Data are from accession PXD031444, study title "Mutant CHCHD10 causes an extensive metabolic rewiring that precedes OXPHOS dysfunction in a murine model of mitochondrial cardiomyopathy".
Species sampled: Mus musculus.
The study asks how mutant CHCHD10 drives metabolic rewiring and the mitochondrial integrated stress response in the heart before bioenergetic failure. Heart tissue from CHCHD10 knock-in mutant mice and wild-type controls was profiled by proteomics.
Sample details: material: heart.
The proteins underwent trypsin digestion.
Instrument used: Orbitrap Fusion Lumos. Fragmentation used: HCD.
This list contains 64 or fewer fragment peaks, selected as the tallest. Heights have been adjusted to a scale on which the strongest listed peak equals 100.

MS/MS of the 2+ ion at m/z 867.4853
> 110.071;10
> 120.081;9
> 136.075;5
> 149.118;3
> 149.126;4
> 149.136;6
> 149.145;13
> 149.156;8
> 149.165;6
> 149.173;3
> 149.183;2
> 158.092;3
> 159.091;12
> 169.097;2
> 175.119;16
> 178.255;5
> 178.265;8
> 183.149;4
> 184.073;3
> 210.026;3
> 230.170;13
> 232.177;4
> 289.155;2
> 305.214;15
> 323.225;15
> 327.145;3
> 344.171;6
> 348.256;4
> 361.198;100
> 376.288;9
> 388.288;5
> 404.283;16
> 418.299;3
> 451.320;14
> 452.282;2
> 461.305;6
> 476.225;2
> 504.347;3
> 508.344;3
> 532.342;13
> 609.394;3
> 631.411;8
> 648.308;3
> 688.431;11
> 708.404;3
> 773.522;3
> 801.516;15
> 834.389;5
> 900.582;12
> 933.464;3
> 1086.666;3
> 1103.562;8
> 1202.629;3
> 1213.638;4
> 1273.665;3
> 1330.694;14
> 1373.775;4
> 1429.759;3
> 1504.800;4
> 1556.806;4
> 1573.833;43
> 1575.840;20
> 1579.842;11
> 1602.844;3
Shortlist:
1. [+304.2071]-VGAVGLVWATDWR: 99%
Modifications: a TMTpro tag on the N-terminus | Elemental formula: C75[13C]7H125N19[15N]2O20 | Monoisotopic mass: 1732.9585 Da | Matched intensity: 53% | Protein: Cytochrome b-c1 complex subunit 10 (Uqcr11, Q9CPX8) | Position in protein: 27-39 | Species: Mus musculus | Peptide ends: one end was not made by the enzyme
Fragment annotation:
y1-NH3	158.092
imm W	159.091
y1	175.119
tag ion	305.214
y2-NH3	344.171
y2	361.198
a1	376.288
b1	404.283
b2	461.305
y3	476.225
a3	504.347
b3	532.342
b4	631.411
y5	648.308
b5	688.431
a6	773.522
b6	801.516
y6	834.389
b7	900.582
y7	933.464
b8	1086.666
y9	1103.562
y10	1202.629
y11	1273.665
y12	1330.694
b11	1373.775